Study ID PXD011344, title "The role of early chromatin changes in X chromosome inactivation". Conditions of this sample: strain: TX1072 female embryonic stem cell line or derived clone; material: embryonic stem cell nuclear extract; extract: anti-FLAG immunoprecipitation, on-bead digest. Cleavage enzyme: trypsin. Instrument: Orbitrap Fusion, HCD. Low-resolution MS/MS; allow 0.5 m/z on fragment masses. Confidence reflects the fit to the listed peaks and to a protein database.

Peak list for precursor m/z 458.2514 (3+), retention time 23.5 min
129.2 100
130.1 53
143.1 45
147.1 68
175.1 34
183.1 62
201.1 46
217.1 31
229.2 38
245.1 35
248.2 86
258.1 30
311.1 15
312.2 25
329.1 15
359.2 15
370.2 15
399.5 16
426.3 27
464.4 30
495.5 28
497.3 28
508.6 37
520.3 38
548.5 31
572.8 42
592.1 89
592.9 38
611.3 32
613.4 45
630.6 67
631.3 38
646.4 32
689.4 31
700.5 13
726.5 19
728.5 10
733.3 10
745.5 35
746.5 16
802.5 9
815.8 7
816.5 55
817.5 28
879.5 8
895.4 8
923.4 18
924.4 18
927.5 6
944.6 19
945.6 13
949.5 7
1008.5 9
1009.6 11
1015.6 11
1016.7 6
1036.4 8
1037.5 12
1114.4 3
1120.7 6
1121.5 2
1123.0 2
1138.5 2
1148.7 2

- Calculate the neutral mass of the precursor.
  The expression (m/z − 1.00728) × 3 evaluates to 1371.732 Da.

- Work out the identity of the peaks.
  129.2	y1-H2O
147.1	y1
201.1	a2
229.2	b2
248.2	y2
359.2	y3-H2O
508.6	y9^2
572.8	y10^2
630.6	y11^2
646.4	y5
728.5	y6-NH3
745.5	y6
746.5	y6+i
816.5	y7
817.5	y7+i
927.5	y8-NH3
944.6	y8
945.6	y8+i
1015.6	y9
1016.7	y9+i

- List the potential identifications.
  1. LDEAQAVLRETK: 0.99